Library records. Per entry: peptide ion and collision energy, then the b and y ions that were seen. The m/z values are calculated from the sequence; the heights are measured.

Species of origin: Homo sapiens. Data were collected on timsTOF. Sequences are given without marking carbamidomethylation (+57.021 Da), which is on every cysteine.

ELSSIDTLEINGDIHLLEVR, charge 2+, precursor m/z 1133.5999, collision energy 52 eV
274.19	100	y2
403.23	84	y3
516.31	63	y4
530.28	98	b5
629.40	39	y5
645.31	65	b6
746.36	62	b7
766.46	64	y6
859.44	31	b8
879.54	50	y7
994.57	53	y8
1101.57	31	b10
1165.63	54	y10
1215.61	32	b11
1278.72	47	y11

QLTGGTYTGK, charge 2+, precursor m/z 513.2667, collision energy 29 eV
242.15	85	b2
400.22	51	b4
457.24	65	b5
558.29	61	b6
626.31	100	y6
683.34	71	y7
784.38	43	y8
879.42	33	b9

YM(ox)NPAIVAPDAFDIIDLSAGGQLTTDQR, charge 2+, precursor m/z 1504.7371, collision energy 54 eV
706.32	58	b6
733.38	60	y6
805.39	100	b7
876.43	74	b8
973.48	39	b9
1246.64	55	y12

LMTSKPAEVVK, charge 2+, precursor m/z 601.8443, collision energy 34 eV
561.31	52	b5
642.38	57	y6
770.48	40	y7
857.51	100	y8
858.44	35	b8
957.51	47	b9
958.56	44	y9
1056.58	21	b10

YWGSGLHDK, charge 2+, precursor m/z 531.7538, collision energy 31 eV
262.14	3	y2
350.15	16	b2
399.20	19	y3
407.17	6	b3
512.28	9	y4
551.22	2	b5
569.30	14	y5
656.34	10	y6
713.36	100	y7
801.37	3	b7
899.44	20	y8
916.39	6	b8

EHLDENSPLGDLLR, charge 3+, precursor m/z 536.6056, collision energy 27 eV
267.11	27	b2
369.66	53	b6²⁺
392.24	79	y7²⁺
516.31	36	y4
518.24	100	b9²⁺
557.30	35	y10²⁺
573.34	58	y5
624.26	23	b5
686.42	54	y6
783.47	46	y7
825.34	33	b7
1035.47	58	b9

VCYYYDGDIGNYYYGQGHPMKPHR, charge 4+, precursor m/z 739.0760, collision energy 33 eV
260.11	27	b2
383.21	36	y6²⁺
409.23	28	y3
423.17	31	b3
480.25	42	y8²⁺
537.33	17	y4
544.28	30	y9²⁺
572.79	64	y10²⁺
586.23	19	b4
654.32	100	y11²⁺
668.37	19	y5
735.86	51	y12²⁺
749.30	34	b5
765.42	27	y6
817.39	15	y13²⁺
864.32	38	b6
874.41	32	y14²⁺
902.48	16	y7
902.92	34	y15²⁺
921.34	16	b7
959.46	13	y16²⁺
959.50	24	y8
1036.37	34	b8
1045.49	46	y18²⁺
1087.56	16	y9
1103.00	11	y19²⁺
1144.58	17	y10
1149.46	15	b9
1206.48	24	b10
1266.06	29	y21²⁺
1320.52	16	b11
1646.65	27	b13

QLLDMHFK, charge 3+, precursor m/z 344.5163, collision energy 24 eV
294.18	100	y2
355.23	69	b3
395.70	59	y6²⁺
431.24	59	y3
452.24	57	y7²⁺
562.28	77	y4
677.31	56	y5
790.39	65	y6

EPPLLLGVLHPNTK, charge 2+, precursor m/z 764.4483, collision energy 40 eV
437.24	81	b4
459.26	58	y4
550.32	34	b5
596.32	43	y5
663.41	20	b6
709.40	54	y6
720.43	14	b7
808.47	15	y7
819.50	18	b8
865.49	100	y8
978.57	84	y9
1069.64	16	b10
1091.66	23	y10
1204.74	22	y11
1301.79	15	y12

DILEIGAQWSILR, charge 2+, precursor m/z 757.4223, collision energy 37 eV
229.12	41	b2
288.20	14	y2
342.20	19	b3
401.29	13	y3
471.24	100	b4
488.32	22	y4
584.33	19	b5
641.35	13	b6
674.40	41	y5
712.39	15	b7
802.46	61	y6
840.45	14	b8
873.49	28	y7
930.52	93	y8
1026.53	6	b9
1043.60	42	y9
1113.56	9	b10
1172.64	28	y10
1285.73	16	y11
1339.73	5	b12